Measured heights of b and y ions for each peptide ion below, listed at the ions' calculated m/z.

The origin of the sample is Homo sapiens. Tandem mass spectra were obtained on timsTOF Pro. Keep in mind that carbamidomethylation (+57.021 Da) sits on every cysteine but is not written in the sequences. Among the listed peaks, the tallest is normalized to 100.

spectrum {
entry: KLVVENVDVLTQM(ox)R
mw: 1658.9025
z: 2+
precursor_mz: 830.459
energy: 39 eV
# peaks
m/z 242.186 intensidad 20 b2+, m/z 322.154 intensidad 38 y2+, m/z 341.255 intensidad 100 b3+,
m/z 440.323 intensidad 48 b4+, m/z 450.213 intensidad 30 y3+, m/z 551.261 intensidad 48 y4+,
m/z 569.366 intensidad 91 b5+, m/z 664.345 intensidad 38 y5+, m/z 683.409 intensidad 33 b6+,
m/z 763.413 intensidad 38 y6+, m/z 782.477 intensidad 31 b7+, m/z 878.440 intensidad 19 y7+,
m/z 897.504 intensidad 44 b8+, m/z 977.508 intensidad 33 y8+, m/z 996.572 intensidad 22 b9+,
m/z 1091.551 intensidad 16 y9+, m/z 1109.656 intensidad 24 b10+, m/z 1220.594 intensidad 64 y10+,
m/z 1319.662 intensidad 17 y11+, m/z 1418.731 intensidad 14 y12+
}

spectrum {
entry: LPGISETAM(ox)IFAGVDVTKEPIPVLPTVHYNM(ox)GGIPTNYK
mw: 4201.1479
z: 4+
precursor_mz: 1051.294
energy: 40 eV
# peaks
m/z 268.166 intensidad 78 b3+, m/z 622.320 intensidad 43 y5+, m/z 705.827 intensidad 100 y12++,
m/z 735.404 intensidad 53 y6+, m/z 1009.014 intensidad 34 y18++, m/z 1029.529 intensidad 28 b10+,
m/z 1114.083 intensidad 83 y20++, m/z 1242.651 intensidad 14 y22++
}

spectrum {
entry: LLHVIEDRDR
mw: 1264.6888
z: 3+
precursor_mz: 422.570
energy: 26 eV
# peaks
m/z 281.141 intensidad 26 y4++, m/z 290.146 intensidad 22 y2+, m/z 364.234 intensidad 18 b3+,
m/z 402.204 intensidad 72 y6++, m/z 446.247 intensidad 45 y3+, m/z 451.738 intensidad 99 y7++,
m/z 463.303 intensidad 15 b4+, m/z 520.268 intensidad 100 y8++, m/z 561.274 intensidad 29 y4+,
m/z 576.810 intensidad 43 y9++, m/z 690.317 intensidad 21 y5+, m/z 803.401 intensidad 23 y6+,
m/z 902.469 intensidad 28 y7+
}

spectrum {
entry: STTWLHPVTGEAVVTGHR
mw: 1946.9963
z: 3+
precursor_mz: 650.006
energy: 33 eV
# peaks
m/z 290.135 intensidad 38 b3+, m/z 369.199 intensidad 64 y3+, m/z 370.214 intensidad 47 y7++,
m/z 470.247 intensidad 100 y4+, m/z 476.214 intensidad 34 b4+, m/z 513.770 intensidad 81 y10++,
m/z 569.315 intensidad 76 y5+, m/z 589.298 intensidad 16 b5+, m/z 605.299 intensidad 70 b11++,
m/z 611.831 intensidad 57 y12++, m/z 640.817 intensidad 28 b12++, m/z 668.384 intensidad 41 y6+,
m/z 680.360 intensidad 46 y13++, m/z 690.351 intensidad 47 b13++, m/z 726.357 intensidad 54 b6+,
m/z 739.421 intensidad 78 y7+, m/z 823.410 intensidad 40 b7+, m/z 868.464 intensidad 39 y8+,
m/z 880.466 intensidad 43 y16++, m/z 922.478 intensidad 16 b8+, m/z 925.485 intensidad 31 y9+,
m/z 1026.533 intensidad 10 y10+, m/z 1209.590 intensidad 19 b11+, m/z 1222.654 intensidad 32 y12+,
m/z 1280.627 intensidad 9 b12+
}

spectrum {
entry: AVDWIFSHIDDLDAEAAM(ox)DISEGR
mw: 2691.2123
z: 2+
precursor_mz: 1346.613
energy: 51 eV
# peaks
m/z 448.215 intensidad 100 y4+, m/z 472.219 intensidad 18 b4+, m/z 561.299 intensidad 23 y5+,
m/z 585.303 intensidad 45 b5+, m/z 676.326 intensidad 42 y6+, m/z 732.372 intensidad 80 b6+,
m/z 894.399 intensidad 74 y8+, m/z 956.462 intensidad 62 b8+, m/z 1069.547 intensidad 89 b9+,
m/z 1165.515 intensidad 37 y11+, m/z 1280.542 intensidad 17 y12+, m/z 1299.600 intensidad 43 b11+
}

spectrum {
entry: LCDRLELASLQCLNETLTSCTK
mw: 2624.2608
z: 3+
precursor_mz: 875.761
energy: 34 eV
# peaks
m/z 248.160 intensidad 22 y2+, m/z 394.192 intensidad 39 b6++, m/z 408.191 intensidad 30 y3+,
m/z 470.226 intensidad 35 y8++, m/z 486.253 intensidad 6 b8++, m/z 495.223 intensidad 76 y4+,
m/z 527.248 intensidad 14 y9++, m/z 529.769 intensidad 42 b9++, m/z 586.311 intensidad 20 b10++,
m/z 596.271 intensidad 100 y5+, m/z 650.340 intensidad 53 b11++, m/z 658.334 intensidad 17 b5+,
m/z 663.805 intensidad 51 y11++, m/z 709.355 intensidad 40 y6+, m/z 727.834 intensidad 24 y12++,
m/z 730.355 intensidad 42 b12++, m/z 784.376 intensidad 30 y13++, m/z 786.897 intensidad 24 b13++,
m/z 787.377 intensidad 19 b6+, m/z 810.403 intensidad 24 y7+, m/z 827.892 intensidad 10 y14++,
m/z 843.919 intensidad 34 b14++, m/z 900.461 intensidad 23 b7+, m/z 908.440 intensidad 35 b15++,
m/z 939.445 intensidad 35 y8+, m/z 958.964 intensidad 26 b16++, m/z 971.498 intensidad 27 b8+,
m/z 1015.506 intensidad 21 b17++, m/z 1053.488 intensidad 50 y9+, m/z 1058.530 intensidad 16 b9+,
m/z 1066.030 intensidad 11 b18++, m/z 1109.546 intensidad 22 b19++, m/z 1119.067 intensidad 29 y19++,
m/z 1166.572 intensidad 26 y10+, m/z 1171.614 intensidad 22 b10+, m/z 1240.085 intensidad 5 b21++,
m/z 1299.673 intensidad 13 b11+, m/z 1326.603 intensidad 18 y11+, m/z 1459.703 intensidad 21 b12+,
m/z 1654.777 intensidad 18 y14+
}

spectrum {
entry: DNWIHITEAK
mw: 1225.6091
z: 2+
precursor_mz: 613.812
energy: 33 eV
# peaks
m/z 230.077 intensidad 54 b2+, m/z 347.193 intensidad 34 y3+, m/z 416.156 intensidad 21 b3+,
m/z 448.240 intensidad 52 y4+, m/z 529.241 intensidad 17 b4+, m/z 561.324 intensidad 49 y5+,
m/z 666.299 intensidad 14 b5+, m/z 698.383 intensidad 100 y6+, m/z 779.383 intensidad 25 b6+,
m/z 811.467 intensidad 39 y7+, m/z 880.431 intensidad 16 b7+, m/z 997.547 intensidad 37 y8+,
m/z 1009.474 intensidad 40 b8+, m/z 1080.511 intensidad 6 b9+
}

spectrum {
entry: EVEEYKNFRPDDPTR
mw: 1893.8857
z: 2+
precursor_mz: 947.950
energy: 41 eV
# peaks
m/z 373.219 intensidad 100 y3+, m/z 487.203 intensidad 38 b4+, m/z 488.246 intensidad 31 y4+,
m/z 700.326 intensidad 39 y6+, m/z 1195.574 intensidad 9 b9+, m/z 1407.654 intensidad 44 b11+,
m/z 1408.697 intensidad 9 y11+, m/z 1522.681 intensidad 19 b12+
}

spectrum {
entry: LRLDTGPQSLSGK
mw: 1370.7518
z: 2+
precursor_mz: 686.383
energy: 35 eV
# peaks
m/z 270.192 intensidad 51 b2+, m/z 291.166 intensidad 59 y3+, m/z 404.250 intensidad 40 y4+,
m/z 491.282 intensidad 100 y5+, m/z 498.303 intensidad 49 b4+, m/z 599.351 intensidad 20 b5+,
m/z 619.341 intensidad 59 y6+, m/z 656.373 intensidad 51 b6+, m/z 716.394 intensidad 38 y7+,
m/z 753.425 intensidad 17 b7+, m/z 773.415 intensidad 34 y8+, m/z 874.463 intensidad 47 y9+,
m/z 881.484 intensidad 63 b8+, m/z 968.516 intensidad 19 b9+, m/z 1102.574 intensidad 41 y11+,
m/z 1168.632 intensidad 9 b11+, m/z 1225.654 intensidad 18 b12+
}

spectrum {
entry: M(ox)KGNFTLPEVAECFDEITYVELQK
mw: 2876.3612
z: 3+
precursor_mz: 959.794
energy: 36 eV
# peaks
m/z 275.171 intensidad 40 y2+, m/z 388.255 intensidad 70 y3+, m/z 390.219 intensidad 37 y6++,
m/z 404.705 intensidad 32 b7++, m/z 447.202 intensidad 6 b4+, m/z 453.231 intensidad 36 b8++,
m/z 517.298 intensidad 51 y4+, m/z 517.752 intensidad 55 b9++, m/z 567.287 intensidad 38 b10++,
m/z 594.270 intensidad 47 b5+, m/z 602.805 intensidad 46 b11++, m/z 616.366 intensidad 61 y5+,
m/z 667.326 intensidad 13 b12++, m/z 692.853 intensidad 31 y11++, m/z 695.318 intensidad 46 b6+,
m/z 747.342 intensidad 57 b13++, m/z 772.869 intensidad 37 y12++, m/z 779.430 intensidad 59 y6+,
m/z 808.402 intensidad 100 b7+, m/z 820.876 intensidad 35 b14++, m/z 837.390 intensidad 37 y13++,
m/z 872.909 intensidad 47 y14++, m/z 878.389 intensidad 29 b15++, m/z 880.477 intensidad 72 y7+,
m/z 922.443 intensidad 34 y15++, m/z 942.911 intensidad 40 b16++, m/z 986.964 intensidad 28 y16++,
m/z 993.562 intensidad 45 y8+, m/z 999.453 intensidad 32 b17++, m/z 1034.498 intensidad 23 b9+,
m/z 1035.490 intensidad 55 y17++, m/z 1049.977 intensidad 35 b18++, m/z 1122.604 intensidad 7 y9+,
m/z 1131.508 intensidad 35 b19++, m/z 1133.566 intensidad 28 b10+, m/z 1142.556 intensidad 36 y19++,
m/z 1181.042 intensidad 31 b20++, m/z 1204.603 intensidad 16 b11+, m/z 1237.631 intensidad 6 y10+,
m/z 1245.564 intensidad 34 b21++, m/z 1302.106 intensidad 33 b22++, m/z 1384.699 intensidad 16 y11+,
m/z 1544.730 intensidad 16 y12+
}

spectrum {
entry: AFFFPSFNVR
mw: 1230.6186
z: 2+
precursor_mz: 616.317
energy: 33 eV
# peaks
m/z 219.113 intensidad 29 b2+, m/z 366.181 intensidad 26 b3+, m/z 388.230 intensidad 40 y3+,
m/z 513.250 intensidad 35 b4+, m/z 535.299 intensidad 27 y4+, m/z 610.302 intensidad 34 b5+,
m/z 622.331 intensidad 30 y5+, m/z 719.383 intensidad 100 y6+, m/z 866.452 intensidad 50 y7+,
m/z 1013.520 intensidad 7 y8+
}

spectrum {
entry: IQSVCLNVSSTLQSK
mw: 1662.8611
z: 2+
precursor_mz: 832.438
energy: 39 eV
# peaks
m/z 234.145 intensidad 61 y2+, m/z 242.150 intensidad 100 b2+, m/z 329.182 intensidad 24 b3+,
m/z 428.250 intensidad 27 b4+, m/z 475.287 intensidad 32 y4+, m/z 576.335 intensidad 26 y5+,
m/z 588.281 intensidad 30 b5+, m/z 663.367 intensidad 53 y6+, m/z 750.399 intensidad 62 y7+,
m/z 815.408 intensidad 63 b7+, m/z 963.511 intensidad 25 y9+, m/z 1076.595 intensidad 49 y10+,
m/z 1189.588 intensidad 49 b11+, m/z 1236.625 intensidad 37 y11+, m/z 1335.694 intensidad 25 y12+
}

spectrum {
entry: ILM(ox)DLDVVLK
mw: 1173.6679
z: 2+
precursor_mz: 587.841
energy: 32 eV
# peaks
m/z 227.175 intensidad 81 b2+, m/z 260.197 intensidad 77 y2+, m/z 359.265 intensidad 78 y3+,
m/z 374.211 intensidad 33 b3+, m/z 458.334 intensidad 42 y4+, m/z 489.238 intensidad 61 b4+,
m/z 573.361 intensidad 63 y5+, m/z 602.322 intensidad 80 b5+, m/z 686.445 intensidad 42 y6+,
m/z 717.349 intensidad 63 b6+, m/z 801.472 intensidad 70 y7+, m/z 816.417 intensidad 71 b7+,
m/z 915.486 intensidad 34 b8+, m/z 948.507 intensidad 100 y8+, m/z 1061.591 intensidad 13 y9+
}